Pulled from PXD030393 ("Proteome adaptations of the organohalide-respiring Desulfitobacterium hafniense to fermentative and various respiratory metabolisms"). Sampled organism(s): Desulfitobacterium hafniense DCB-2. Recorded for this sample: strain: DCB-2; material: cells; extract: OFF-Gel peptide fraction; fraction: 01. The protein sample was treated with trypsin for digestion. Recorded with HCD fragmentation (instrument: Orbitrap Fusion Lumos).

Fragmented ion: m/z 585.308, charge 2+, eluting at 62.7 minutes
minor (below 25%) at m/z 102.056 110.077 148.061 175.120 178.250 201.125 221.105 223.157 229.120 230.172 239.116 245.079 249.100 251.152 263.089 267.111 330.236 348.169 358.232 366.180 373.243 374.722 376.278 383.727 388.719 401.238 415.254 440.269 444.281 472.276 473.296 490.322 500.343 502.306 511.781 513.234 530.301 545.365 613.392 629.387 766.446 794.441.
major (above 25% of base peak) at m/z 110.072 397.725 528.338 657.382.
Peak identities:
148.061 y1+ +E
263.089 y2+ +D
513.234 y4+ +HI
358.232 b1+ +(tmt)-Q
415.254 b2+ +G
528.338 b3+ +L
657.382 b4+ +E
794.441 b5+ +H
397.725 b5++
511.781 b7++ +ID
245.079 y2-H2O+
388.719 b5-H2O++
330.236 a1+
500.343 a3+
629.387 a4+
766.446 a5+
201.125 int(ID-CO)
223.157 int(HI-CO)
229.120 int(ID)
239.116 int(EH-CO)
249.100 int(EH-H2O)
251.152 int(HI)
267.111 int(EH)
366.180 int(HID)
102.056 immonium E
110.072 immonium H
230.172 intact tag
Ranking:
1. (tmt)-QGLEHIDE (99%)
Calculated monoisotopic mass: 1168.5927 Da | Matched intensity: 89% | Bond coverage: 7 of 7 | Protein's organism: Desulfitobacterium hafniense | Residues the ladder does not order: none